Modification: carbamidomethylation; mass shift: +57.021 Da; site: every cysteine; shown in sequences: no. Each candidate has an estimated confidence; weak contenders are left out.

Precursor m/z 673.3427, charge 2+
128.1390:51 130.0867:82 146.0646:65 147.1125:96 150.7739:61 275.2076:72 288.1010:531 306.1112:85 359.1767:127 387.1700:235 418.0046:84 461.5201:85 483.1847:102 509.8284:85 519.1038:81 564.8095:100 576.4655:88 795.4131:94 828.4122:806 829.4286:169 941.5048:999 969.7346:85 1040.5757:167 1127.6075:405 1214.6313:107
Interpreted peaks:
- y1+, 147.11
- y2+, 275.21
- y7+, 828.41
- y8+, 941.50
- y9+, 1040.58
- y10+, 1127.61
- y11+, 1214.63
- b3+, 306.11
- y1-NH3+, 130.09
- b3-H2O+, 288.10
- b4-H2O+, 387.17
- int TEHD, 483.18
Top candidate: MSSVITEHDAKK
Reliability: 99%
Other candidates: none
Modified residues: none
Formula: C56H96N16O20S
Mass error: +0.1 ppm
Explained intensity: 76%
Bond coverage: 7 of 11
Source protein: Tyrosine--tRNA ligase (LOC113503429, A0A7E5WK95)
Species: Trichoplusia ni
Observed mass: 1344.671 Da

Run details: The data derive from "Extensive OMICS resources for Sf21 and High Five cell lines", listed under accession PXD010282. The study's record names Spodoptera frugiperda and Trichoplusia ni. Sample details: strain: High Five; material: cells; extract: tryptic peptides, high pH reversed-phase prefractionated; method: MaxQuant Andromeda peak list, HCD FTMS. Protease: trypsin. Multiply charged fragments may be listed at their singly charged m/z, since the data were charge-deconvoluted.